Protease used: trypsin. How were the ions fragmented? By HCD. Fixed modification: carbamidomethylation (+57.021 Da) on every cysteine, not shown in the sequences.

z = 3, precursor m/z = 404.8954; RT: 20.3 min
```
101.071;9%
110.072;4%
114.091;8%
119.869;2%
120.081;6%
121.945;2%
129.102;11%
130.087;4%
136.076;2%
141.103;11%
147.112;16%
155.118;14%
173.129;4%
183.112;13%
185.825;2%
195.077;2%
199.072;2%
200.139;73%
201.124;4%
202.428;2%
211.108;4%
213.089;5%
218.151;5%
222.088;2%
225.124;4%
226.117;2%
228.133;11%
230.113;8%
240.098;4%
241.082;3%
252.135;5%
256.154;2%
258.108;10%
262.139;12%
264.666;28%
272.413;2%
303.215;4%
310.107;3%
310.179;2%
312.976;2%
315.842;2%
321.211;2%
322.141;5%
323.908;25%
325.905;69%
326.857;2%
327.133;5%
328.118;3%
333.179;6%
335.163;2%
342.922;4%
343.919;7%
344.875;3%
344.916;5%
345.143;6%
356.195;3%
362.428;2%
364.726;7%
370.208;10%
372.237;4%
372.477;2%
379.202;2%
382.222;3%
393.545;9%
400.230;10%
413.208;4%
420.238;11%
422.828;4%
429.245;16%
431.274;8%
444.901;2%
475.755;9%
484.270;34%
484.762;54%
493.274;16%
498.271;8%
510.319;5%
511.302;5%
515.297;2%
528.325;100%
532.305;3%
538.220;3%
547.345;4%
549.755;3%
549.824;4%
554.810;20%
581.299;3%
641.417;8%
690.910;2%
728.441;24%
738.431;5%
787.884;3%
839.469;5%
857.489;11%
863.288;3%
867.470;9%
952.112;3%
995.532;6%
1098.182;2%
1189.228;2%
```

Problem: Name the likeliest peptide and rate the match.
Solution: NIQESLPQRK (confidence 99%)

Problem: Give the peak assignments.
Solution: {"101.07": "Imm-Q", "129.10": "y1-H2O", "130.09": "y1-NH3", "147.11": "y1", "173.13": "internal SL-CO", "183.11": "internal SL-H2O", "200.14": "a2", "201.12": "internal SL", "211.11": "b2-NH3", "226.12": "internal PQ", "228.13": "b2", "230.11": "internal QE-CO", "240.10": "internal QE-H2O", "256.15": "y4-NH3++", "258.11": "internal QE", "264.67": "y4++", "303.22": "y2", "321.21": "y5++", "327.13": "internal QES-H2O", "345.14": "internal QES", "356.20": "b3", "364.73": "y6++", "382.22": "internal PQR", "420.24": "y7-H2O++", "429.25": "y7++", "431.27": "y3", "484.27": "y8-H2O++", "484.76": "y8-NH3++", "493.27": "y8++", "510.32": "y4-H2O", "511.30": "y4-NH3", "528.33": "y4", "549.82": "y9++", "641.42": "y5", "728.44": "y6", "839.47": "y7-H2O", "857.49": "y7"}

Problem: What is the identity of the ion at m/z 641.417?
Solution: m/z 641.417 is due to y5, that is, the last 5 residues (LPQRK), charge 1+.

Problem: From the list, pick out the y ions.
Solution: y1, y2, y3, y4, y5, y6, y7, y8 and y9.

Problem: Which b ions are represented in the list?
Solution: b2 and b3.

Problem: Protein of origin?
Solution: Guanylate cyclase soluble subunit alpha-1 (GUCY1A1, Q02108), residues 54 to 63.